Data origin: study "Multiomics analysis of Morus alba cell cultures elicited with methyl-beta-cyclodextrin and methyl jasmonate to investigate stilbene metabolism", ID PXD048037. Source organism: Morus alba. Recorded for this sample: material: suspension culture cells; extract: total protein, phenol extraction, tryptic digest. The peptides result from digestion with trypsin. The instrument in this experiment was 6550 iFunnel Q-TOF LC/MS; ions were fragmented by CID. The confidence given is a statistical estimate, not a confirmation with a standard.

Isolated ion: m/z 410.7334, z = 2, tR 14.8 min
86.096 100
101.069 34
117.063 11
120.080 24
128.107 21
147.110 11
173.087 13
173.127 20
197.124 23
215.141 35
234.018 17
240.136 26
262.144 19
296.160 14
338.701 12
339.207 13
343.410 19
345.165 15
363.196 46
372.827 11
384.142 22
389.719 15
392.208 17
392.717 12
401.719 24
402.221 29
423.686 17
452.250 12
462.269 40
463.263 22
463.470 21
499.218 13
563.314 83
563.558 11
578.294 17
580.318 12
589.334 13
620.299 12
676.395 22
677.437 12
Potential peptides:
1. (carb)-TLTVSTR, probability 0.90
PTMs: carbamylation on the N-terminus
Formula: C33H61N11O13
Theoretical neutral mass: 819.4450 Da
Precursor error: +8.8 ppm
Matched intensity: 43%
Backbone bonds with an ion: 4 of 6
Source protein: Zinc finger CCCH domain-containing protein 30 (L484_006954, W9QSN9)
Residues the ladder does not order: S5-R7
Interpreted peaks:
  363.196 y(3) +STR
  462.269 y(4) +V
  563.314 y(5) +T
  676.395 y(6) +L
  338.701 y(6)^2
  240.136 b(2)-H2O
  117.063 a(1)
  401.719 precursor-H2O^2
  402.221 precursor-NH3^2
  86.096 immonium L/I